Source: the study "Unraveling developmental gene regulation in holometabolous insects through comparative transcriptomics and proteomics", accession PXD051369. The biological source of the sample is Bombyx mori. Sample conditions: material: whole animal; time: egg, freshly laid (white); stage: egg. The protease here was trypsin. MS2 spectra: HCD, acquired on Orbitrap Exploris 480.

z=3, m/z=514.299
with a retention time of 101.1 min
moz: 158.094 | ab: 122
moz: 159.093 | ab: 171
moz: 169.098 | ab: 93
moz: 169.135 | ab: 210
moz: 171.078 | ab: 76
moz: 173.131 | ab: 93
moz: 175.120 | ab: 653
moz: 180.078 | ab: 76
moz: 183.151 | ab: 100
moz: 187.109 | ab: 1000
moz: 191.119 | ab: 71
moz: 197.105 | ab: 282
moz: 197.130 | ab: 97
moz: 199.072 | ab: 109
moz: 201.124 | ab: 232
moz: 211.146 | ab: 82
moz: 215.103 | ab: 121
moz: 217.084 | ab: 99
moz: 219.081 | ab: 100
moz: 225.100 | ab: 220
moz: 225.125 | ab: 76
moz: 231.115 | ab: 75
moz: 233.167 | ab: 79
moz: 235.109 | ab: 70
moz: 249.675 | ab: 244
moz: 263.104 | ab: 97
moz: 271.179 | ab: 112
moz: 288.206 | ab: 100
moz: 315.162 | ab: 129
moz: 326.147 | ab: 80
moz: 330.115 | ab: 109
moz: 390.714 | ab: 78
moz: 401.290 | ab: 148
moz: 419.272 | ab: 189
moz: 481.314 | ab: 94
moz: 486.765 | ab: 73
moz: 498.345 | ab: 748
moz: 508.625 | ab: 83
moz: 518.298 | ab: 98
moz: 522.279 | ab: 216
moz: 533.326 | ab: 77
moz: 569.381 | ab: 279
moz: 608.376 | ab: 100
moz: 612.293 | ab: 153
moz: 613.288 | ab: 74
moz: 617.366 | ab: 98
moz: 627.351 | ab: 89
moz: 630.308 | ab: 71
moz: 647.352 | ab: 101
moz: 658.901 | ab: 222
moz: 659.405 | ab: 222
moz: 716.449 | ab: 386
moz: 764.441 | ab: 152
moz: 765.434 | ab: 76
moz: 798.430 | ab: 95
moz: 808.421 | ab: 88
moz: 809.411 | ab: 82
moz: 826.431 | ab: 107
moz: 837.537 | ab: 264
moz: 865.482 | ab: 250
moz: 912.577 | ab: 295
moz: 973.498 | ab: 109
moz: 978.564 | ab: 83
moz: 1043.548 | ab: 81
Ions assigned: 175.120: y1 +R | 288.206: y2 +L | 401.290: y3 +L | 498.345: y4 +P | 249.675: y4^2 | 569.381: y5 +A | 716.449: y6 +F | 912.577: y8 +PV | 608.376: y10^2 +FR | 326.147: b3 +QNT[-18.0106] | 315.162: b5^2 +FR | 486.765: b8^2 +PVF | 1043.548: b9 +A | 522.279: b9^2 | 627.351: b11^2 +PL | 158.094: y1-17 | 271.179: y2-17 | 481.314: y4-17 | 225.100: b2-18 | 612.293: b5-17 | 808.421: b7-17 | 508.625: precursor-17^3 | 169.098: int AP | 169.135: int PV-28 | 183.151: int PL-28 | 197.130: int PV | 211.146: int PL | 231.115: int T[-18.0106]F
Proposed peptides:
* QNT[-18.0106]FRPVFAPLLR (0.35)
* anything else (0.65)
Observed mass: 1539.875 Da